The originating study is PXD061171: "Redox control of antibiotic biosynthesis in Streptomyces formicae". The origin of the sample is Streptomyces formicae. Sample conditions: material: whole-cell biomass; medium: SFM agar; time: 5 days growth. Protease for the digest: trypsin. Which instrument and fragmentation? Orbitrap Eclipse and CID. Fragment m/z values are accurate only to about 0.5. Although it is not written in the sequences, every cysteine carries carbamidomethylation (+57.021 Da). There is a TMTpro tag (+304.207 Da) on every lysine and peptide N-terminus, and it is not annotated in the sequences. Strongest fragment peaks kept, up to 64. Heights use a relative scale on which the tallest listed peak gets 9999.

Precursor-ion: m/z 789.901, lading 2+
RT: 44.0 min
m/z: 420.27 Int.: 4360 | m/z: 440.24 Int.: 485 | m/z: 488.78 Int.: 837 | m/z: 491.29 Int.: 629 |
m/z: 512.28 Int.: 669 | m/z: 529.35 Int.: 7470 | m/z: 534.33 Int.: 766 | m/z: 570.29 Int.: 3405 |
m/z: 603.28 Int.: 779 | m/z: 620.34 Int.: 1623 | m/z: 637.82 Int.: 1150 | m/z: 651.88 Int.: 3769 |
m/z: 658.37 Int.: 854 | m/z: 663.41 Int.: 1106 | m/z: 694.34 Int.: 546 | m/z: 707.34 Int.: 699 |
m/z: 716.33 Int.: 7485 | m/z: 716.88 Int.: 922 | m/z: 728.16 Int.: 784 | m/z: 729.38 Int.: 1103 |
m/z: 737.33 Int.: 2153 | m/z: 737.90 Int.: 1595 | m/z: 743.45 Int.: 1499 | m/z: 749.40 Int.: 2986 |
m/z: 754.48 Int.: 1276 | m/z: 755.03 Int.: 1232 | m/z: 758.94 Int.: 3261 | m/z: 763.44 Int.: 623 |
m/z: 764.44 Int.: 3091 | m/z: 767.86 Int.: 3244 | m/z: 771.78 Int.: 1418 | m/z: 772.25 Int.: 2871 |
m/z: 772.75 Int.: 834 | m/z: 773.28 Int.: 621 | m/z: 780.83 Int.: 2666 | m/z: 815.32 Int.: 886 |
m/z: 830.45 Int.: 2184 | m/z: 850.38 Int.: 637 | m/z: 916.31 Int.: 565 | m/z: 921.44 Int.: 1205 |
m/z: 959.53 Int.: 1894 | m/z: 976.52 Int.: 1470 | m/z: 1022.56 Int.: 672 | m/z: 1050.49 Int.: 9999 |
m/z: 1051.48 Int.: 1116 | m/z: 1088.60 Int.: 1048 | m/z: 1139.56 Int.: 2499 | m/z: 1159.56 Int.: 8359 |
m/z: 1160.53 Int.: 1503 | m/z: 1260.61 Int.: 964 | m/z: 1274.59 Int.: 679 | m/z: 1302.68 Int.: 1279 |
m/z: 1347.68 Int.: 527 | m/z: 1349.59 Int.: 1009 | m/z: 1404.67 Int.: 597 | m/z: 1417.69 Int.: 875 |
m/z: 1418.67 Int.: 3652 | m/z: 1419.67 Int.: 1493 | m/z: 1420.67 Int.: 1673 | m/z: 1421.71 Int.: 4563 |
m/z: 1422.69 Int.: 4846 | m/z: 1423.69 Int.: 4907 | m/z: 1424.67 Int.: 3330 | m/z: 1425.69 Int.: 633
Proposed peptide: DAEETAEPISGR
Estimated confidence: confident, 99%
Calculated monoisotopic mass: 1577.7858 Da
Share of listed intensity explained: 40%
Protein match: Carbon monoxide oxidation accessory protein CoxG (KY5_4251, A0A291QC30)
Precursor neutral mass: 1577.787 Da
Fragment annotation: 1050.49 b7; 1159.56 y11; 529.35 y5; 420.27 b1; 749.40 b4; 780.83 p-18^2; 830.45 y8; 959.53 y9; 620.34 b3; 1160.53 y11+i; 921.44 b6; 1051.48 b7+i; 729.38 y7; 1088.60 y10; 1260.61 b9; 658.37 y6; 603.28 b3-17; 1022.56 a7; 512.28 y5-17; 850.38 b5; 491.29 b2; 1404.67 b11; 1347.68 b10